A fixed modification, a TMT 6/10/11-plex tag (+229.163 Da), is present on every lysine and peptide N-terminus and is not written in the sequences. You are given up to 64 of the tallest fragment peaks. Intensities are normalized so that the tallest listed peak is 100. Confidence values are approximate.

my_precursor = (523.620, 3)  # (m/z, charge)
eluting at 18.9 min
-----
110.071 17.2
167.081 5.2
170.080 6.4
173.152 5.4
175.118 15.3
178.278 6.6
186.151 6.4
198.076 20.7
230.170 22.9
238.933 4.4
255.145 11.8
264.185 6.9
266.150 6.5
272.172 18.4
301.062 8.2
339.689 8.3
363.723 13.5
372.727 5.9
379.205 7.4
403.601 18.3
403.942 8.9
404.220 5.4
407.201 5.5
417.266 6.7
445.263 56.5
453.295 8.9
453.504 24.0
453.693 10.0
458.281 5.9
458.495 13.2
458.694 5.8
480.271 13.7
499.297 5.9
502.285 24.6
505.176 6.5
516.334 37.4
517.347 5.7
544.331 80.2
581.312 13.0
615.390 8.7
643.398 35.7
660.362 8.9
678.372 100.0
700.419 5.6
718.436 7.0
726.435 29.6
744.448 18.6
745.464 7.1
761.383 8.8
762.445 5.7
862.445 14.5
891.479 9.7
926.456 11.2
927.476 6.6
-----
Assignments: 110.071 -> imm. H, 175.118 -> y1, 230.170 -> tag ion, 255.145 -> y2-NH3, 272.172 -> y2, 339.689 -> y6^2, 417.266 -> a2, 445.263 -> b2, 480.271 -> y4, 502.285 -> prec-CH4SO^3, 516.334 -> a3, 544.331 -> b3, 581.312 -> y5, 643.398 -> b4, 660.362 -> y6-H2O, 678.372 -> y6, 726.435 -> b5-H2O, 744.448 -> b5, 891.479 -> b6, 926.456 -> y8
Top hit: TNVVTM(ox)PTAHPR
Conf.: 99%
Not ruled out: nothing close
PTMs: oxidation on M6; Elemental formula: C64[13C]4H114N19[15N]O20S; Intensity explained: 65%; Bond coverage: 9 of 11; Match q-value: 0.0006; Protein's organism: Homo sapiens; Observed mass: 1567.838 Da

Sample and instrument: Species in the dataset: Homo sapiens and Rattus norvegicus. Proteolysis was carried out with Arg-C. Setup: Orbitrap Fusion Lumos, HCD.